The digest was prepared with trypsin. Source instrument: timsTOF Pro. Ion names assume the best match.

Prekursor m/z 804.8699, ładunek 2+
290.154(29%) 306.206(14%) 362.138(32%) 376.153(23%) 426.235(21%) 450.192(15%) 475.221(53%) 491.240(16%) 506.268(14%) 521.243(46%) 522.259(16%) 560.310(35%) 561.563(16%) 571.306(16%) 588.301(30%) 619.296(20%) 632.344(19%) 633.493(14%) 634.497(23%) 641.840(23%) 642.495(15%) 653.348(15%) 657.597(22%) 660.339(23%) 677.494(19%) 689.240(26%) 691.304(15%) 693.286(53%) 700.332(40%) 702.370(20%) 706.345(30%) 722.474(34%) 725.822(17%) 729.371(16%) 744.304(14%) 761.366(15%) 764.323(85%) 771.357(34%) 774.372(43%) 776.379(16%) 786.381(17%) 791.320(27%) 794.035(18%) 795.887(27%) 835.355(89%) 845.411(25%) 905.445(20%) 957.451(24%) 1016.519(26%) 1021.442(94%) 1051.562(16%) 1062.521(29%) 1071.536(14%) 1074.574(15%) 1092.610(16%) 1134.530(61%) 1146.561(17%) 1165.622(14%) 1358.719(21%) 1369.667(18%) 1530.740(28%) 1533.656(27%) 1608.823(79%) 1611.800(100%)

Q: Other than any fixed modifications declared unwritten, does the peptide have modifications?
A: Yes (oxidation on M2 and oxidation on M11).

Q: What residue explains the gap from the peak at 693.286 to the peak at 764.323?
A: For a gap of 71.037, the match is alanine (A), with residue mass 71.037.

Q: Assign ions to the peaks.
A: y4 (521.243); y6 (693.286); y7 (764.323); y8 (835.355); y9 (1021.442); y10 (1134.530); b3 (362.138); b4 (475.221); b5 (588.301); b6 (774.372); b7 (845.411); y7-CH4SO (700.332); parent-H2O²⁺ (795.887)

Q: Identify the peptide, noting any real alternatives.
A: {"VM(ox)DLIWAAGDM(ox)QAR": "secure"}

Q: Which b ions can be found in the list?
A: b3, b4, b5, b6 and b7.